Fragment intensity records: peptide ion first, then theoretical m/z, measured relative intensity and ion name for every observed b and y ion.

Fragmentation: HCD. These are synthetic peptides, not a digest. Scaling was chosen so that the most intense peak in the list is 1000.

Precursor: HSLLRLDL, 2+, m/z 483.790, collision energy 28
ion 132.102: 160 [y1+]
ion 225.098: 340 [b2+]
ion 247.129: 20 [y2+]
ion 304.187: 40 [b5++]
ion 338.182: 20 [b3+]
ion 360.729: 30 [b6++]
ion 418.243: 430 [b7++]
ion 451.266: 20 [b4+]
ion 516.314: 40 [y4+]
ion 629.398: 130 [y5+]
ion 742.482: 460 [y6+]
ion 829.514: 1000 [y7+]
ion 835.478: 20 [b7+]

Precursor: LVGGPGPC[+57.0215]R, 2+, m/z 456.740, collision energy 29
ion 175.119: 50 [y1+]
ion 213.160: 150 [b2+]
ion 270.181: 20 [b3+]
ion 293.642: 200 [y5++]
ion 322.153: 30 [y6++]
ion 327.203: 20 [b4+]
ion 350.663: 20 [y7++]
ion 400.198: 30 [y8++]
ion 432.202: 50 [y3+]
ion 489.224: 50 [y4+]
ion 586.277: 200 [y5+]
ion 643.298: 80 [y6+]
ion 700.320: 1000 [y7+]
ion 799.388: 60 [y8+]

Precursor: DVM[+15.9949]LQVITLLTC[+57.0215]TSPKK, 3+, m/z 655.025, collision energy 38
ion 147.113: 581 [y1+]
ion 215.103: 484 [b2+]
ion 230.150: 97 [y4++]
ion 275.208: 145 [y2+]
ion 362.138: 742 [b3+]
ion 372.261: 677 [y3+]
ion 459.293: 339 [y4+]
ion 475.222: 210 [b4+]
ion 560.340: 258 [y5+]
ion 603.281: 226 [b5+]
ion 702.349: 403 [b6+]
ion 720.371: 419 [y6+]
ion 821.419: 1000 [y7+]
ion 916.481: 145 [b8+]
ion 934.503: 677 [y8+]
ion 1047.587: 274 [y9+]
ion 1148.634: 629 [y10+]
ion 1243.697: 113 [b11+]
ion 1261.718: 339 [y11+]
ion 1360.787: 145 [y12+]

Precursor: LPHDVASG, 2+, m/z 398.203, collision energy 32
ion 163.071: 1000 [y2+]
ion 211.144: 70 [b2+]
ion 232.119: 110 [b4++]
ion 234.108: 20 [y3+]
ion 281.653: 30 [b5++]
ion 348.203: 100 [b3+]
ion 463.230: 420 [b4+]
ion 562.298: 270 [b5+]
ion 585.263: 20 [y6+]
ion 633.336: 240 [b6+]
ion 682.315: 40 [y7+]